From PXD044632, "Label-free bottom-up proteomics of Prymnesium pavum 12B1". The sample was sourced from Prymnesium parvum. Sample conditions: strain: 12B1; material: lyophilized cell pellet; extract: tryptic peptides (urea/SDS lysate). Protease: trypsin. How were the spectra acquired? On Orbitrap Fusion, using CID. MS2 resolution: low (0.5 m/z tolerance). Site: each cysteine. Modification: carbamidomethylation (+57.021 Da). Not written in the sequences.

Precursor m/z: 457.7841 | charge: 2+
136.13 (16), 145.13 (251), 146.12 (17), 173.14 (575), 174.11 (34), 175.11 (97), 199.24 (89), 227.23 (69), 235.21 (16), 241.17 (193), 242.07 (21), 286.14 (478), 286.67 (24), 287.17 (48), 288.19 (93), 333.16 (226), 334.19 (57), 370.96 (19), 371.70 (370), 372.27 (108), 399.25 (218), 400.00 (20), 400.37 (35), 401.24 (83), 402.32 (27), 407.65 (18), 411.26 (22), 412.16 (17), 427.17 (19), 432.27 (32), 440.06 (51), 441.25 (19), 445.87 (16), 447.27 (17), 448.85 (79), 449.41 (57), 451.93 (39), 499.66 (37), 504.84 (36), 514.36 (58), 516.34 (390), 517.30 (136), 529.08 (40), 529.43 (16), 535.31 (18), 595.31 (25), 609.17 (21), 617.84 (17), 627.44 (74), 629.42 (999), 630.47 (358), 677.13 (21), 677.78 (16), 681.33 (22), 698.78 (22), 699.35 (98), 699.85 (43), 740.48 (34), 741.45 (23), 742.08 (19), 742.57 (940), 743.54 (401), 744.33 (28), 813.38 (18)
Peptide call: TAIIDLIR [almost certain]
Formula: C41H75N11O12 | Calculated monoisotopic mass: 913.5597 Da | Precursor error: -6.6 ppm | From protein: Cullin family profile domain-containing protein (AB1Y20_019847, A0AB34JW91) | Location: 150-157 | Neutral mass: 913.554 Da
Assignments:
136.13 16 ?
145.13 251 a2
146.12 17 ?
173.14 575 b2
174.11 34 ?
175.11 97 y1
199.24 89 ?
227.23 69 ?
235.21 16 ?
241.17 193 ?
242.07 21 ?
286.14 478 b3
286.67 24 ?
287.17 48 ?
288.19 93 y2
333.16 226 ?
334.19 57 ?
370.96 19 ?
371.70 370 y6++
372.27 108 ?
399.25 218 b4
400.00 20 ?
400.37 35 ?
401.24 83 y3
402.32 27 y3 isotope
407.65 18 ?
411.26 22 ?
412.16 17 ?
427.17 19 ?
432.27 32 ?
440.06 51 ?
441.25 19 ?
445.87 16 ?
447.27 17 ?
448.85 79 parent-H2O++
449.41 57 ?
451.93 39 ?
499.66 37 ?
504.84 36 ?
514.36 58 b5
516.34 390 y4
517.30 136 y4 isotope
529.08 40 ?
529.43 16 ?
535.31 18 ?
595.31 25 ?
609.17 21 ?
617.84 17 ?
627.44 74 b6
629.42 999 y5
630.47 358 y5 isotope
677.13 21 ?
677.78 16 ?
681.33 22 ?
698.78 22 ?
699.35 98 ?
699.85 43 ?
740.48 34 b7
741.45 23 ?
742.08 19 ?
742.57 940 y6
743.54 401 y6 isotope
744.33 28 ?
813.38 18 ?